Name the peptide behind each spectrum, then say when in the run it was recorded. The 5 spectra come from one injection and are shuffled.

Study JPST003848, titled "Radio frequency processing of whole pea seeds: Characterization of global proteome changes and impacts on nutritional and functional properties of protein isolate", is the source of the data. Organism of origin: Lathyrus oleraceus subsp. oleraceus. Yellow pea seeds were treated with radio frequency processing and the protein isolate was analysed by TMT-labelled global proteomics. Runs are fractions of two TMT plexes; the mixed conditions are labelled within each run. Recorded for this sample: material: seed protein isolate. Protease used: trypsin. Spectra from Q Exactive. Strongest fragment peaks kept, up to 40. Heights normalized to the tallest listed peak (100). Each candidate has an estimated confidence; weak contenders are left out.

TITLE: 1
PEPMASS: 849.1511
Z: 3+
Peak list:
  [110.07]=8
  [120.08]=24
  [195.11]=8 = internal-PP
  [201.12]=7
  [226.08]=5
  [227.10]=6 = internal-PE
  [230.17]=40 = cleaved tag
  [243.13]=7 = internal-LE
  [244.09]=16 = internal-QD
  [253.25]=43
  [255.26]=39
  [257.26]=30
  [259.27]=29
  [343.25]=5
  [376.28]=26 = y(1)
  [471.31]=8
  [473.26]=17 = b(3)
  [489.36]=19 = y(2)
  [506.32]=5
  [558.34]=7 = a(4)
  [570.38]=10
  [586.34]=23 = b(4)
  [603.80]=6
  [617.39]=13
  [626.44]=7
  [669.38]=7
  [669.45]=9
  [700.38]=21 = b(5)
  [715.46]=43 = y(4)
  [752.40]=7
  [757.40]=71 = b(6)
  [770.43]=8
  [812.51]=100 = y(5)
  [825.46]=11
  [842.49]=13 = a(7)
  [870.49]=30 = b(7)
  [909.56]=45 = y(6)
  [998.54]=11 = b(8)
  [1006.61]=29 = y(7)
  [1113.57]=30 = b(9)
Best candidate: [TMT6plex]-DAGINGIQDLEALPPPPEIK[TMT6plex] - 0.99
Retention time: 77.6 min

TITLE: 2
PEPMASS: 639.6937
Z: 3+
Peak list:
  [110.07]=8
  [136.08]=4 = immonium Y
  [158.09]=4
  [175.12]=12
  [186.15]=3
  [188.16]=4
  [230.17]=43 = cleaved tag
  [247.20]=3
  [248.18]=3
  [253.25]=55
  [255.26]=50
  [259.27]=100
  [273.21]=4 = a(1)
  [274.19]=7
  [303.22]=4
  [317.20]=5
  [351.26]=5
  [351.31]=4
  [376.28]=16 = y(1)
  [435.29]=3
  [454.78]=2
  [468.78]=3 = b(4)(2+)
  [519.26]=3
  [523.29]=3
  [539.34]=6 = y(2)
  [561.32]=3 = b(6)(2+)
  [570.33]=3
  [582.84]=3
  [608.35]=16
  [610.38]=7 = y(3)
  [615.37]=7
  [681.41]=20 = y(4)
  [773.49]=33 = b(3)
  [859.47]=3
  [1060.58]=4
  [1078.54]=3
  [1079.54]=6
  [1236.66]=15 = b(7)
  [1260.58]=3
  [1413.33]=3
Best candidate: [TMT6plex]-AK[TMT6plex]DYANDAAYK[TMT6plex] - 0.99
Retention time: 35.6 min

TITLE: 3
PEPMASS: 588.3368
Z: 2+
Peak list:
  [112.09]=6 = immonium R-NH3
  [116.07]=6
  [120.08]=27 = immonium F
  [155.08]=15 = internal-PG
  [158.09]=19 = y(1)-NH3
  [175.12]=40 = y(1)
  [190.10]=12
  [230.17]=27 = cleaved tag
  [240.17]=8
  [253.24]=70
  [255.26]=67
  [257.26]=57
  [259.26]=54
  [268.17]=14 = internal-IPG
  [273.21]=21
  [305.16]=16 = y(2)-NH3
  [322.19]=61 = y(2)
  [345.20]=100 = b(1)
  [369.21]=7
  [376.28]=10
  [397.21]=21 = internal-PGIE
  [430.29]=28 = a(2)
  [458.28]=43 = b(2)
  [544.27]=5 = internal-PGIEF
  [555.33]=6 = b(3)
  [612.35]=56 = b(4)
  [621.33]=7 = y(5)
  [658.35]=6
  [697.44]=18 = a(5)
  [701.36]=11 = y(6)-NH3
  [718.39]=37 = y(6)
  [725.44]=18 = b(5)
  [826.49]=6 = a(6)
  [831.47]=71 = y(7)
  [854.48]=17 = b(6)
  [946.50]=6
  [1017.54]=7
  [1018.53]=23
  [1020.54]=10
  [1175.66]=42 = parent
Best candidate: [TMT6plex]-DIPGIEFR - 0.99
Retention time: 55.9 min

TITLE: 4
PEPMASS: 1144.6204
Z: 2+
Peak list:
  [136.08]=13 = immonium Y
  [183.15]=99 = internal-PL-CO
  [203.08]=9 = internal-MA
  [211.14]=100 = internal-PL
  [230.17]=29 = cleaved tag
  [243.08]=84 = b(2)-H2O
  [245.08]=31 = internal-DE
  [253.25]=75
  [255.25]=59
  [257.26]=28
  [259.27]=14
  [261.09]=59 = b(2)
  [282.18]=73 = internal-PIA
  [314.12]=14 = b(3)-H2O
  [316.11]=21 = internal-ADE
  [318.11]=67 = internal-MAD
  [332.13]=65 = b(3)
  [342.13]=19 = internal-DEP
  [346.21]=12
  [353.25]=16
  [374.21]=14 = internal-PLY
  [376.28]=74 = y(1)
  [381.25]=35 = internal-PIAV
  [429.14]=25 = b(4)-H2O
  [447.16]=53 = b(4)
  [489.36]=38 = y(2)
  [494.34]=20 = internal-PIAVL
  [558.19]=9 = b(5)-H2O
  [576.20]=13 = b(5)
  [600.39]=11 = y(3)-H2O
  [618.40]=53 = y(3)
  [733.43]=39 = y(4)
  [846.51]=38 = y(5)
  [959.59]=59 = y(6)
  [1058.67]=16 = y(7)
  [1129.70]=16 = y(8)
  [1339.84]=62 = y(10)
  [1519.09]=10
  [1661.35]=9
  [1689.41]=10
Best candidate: [Acetyl]-SMADEPLYPIAVLIDELK[TMT6plex] - 0.99
Retention time: 114.1 min

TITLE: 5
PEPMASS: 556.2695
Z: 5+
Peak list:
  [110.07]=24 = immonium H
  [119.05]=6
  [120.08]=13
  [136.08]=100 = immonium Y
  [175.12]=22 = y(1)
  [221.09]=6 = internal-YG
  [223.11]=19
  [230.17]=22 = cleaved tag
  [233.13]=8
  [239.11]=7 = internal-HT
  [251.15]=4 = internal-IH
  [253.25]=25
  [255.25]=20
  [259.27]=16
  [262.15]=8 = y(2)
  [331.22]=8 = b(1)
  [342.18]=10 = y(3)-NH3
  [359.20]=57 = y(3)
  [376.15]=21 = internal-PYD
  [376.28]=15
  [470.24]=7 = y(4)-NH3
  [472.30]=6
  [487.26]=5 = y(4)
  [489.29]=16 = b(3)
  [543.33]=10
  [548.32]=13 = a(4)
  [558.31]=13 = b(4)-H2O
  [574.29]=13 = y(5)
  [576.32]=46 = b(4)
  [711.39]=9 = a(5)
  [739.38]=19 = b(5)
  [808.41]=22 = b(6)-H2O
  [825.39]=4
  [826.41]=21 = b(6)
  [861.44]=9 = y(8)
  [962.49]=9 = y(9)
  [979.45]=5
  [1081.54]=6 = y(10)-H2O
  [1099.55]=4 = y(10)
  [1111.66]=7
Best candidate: [TMT6plex]-TTGSYSYGGSPYDIHTSSLSQPSR - 0.99
Retention time: 44.7 min